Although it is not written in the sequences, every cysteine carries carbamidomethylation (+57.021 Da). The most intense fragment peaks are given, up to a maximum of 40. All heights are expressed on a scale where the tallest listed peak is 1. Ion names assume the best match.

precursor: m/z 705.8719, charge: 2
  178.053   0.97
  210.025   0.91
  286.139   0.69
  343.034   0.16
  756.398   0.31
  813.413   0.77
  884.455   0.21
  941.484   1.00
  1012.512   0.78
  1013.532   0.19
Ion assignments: [(941.484, "y11"), (1012.512, "y12"), (813.413, "y9"), (286.139, "b3"), (756.398, "y8"), (884.455, "y10")]
Interpretation: LGDLAGAGPAAAEAAR
Estimated probability: 90%
Other contenders: none in contention
PTMs: none; Formula: C59H99N19O21; Precursor error: +2.1 ppm; Intensity explained: 63%; Bond coverage: 6 of 15; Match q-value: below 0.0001; Protein match: LuxR family transcriptional regulator fused with ATPase domain (RAM_38420, A0A9R0UCR9); Residues: 597-612; Species: Amycolatopsis mediterranei; Precursor neutral mass: 1409.729 Da

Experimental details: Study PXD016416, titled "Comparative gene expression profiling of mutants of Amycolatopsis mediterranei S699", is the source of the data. Sampled organism(s): Amycolatopsis mediterranei S699. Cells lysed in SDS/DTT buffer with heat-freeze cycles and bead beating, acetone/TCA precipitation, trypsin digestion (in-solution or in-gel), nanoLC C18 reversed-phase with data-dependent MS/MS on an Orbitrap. The protease used was trypsin. MS/MS acquired on Q Exactive.